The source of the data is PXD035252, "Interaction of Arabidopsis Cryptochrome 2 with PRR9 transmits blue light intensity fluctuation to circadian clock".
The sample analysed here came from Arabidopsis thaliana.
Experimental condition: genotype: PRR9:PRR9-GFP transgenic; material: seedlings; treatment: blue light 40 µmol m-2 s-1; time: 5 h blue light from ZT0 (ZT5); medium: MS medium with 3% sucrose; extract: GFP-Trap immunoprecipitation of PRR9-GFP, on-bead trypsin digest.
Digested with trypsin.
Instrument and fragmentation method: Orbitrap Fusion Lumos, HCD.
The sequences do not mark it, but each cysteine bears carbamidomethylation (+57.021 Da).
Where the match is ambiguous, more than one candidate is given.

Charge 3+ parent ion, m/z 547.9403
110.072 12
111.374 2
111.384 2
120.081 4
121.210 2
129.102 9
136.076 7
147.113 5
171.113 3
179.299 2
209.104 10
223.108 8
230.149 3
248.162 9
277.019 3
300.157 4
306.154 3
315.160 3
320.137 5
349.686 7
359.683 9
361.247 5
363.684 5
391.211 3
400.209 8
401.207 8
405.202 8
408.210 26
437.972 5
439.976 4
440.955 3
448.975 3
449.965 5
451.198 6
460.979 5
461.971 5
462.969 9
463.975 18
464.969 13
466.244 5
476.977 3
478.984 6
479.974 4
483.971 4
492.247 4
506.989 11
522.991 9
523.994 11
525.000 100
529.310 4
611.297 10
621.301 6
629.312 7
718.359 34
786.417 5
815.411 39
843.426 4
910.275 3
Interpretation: HAEKYPTPPAVCSGK, secure
PTMs: only the fixed ones
Molecular formula: C72H112N20O22S
Precursor error: +0.6 ppm
Measured neutral mass: 1640.799 Da
Identified fragments: 815.411 is y8, 718.359 is y7, 408.210 is y8²⁺, 110.072 is Imm-H, 611.297 is b5-H2O, 209.104 is b2, 129.102 is y1-H2O, 359.683 is y7²⁺, 405.202 is b7-H2O²⁺, 136.076 is Imm-Y, 629.312 is b5, 451.198 is y4, 621.301 is y6, 466.244 is b4, 320.137 is b3-H2O, 147.113 is y1, 363.684 is b6²⁺, 492.247 is AEKY internal, 315.160 is b5²⁺, 306.154 is b5-H2O²⁺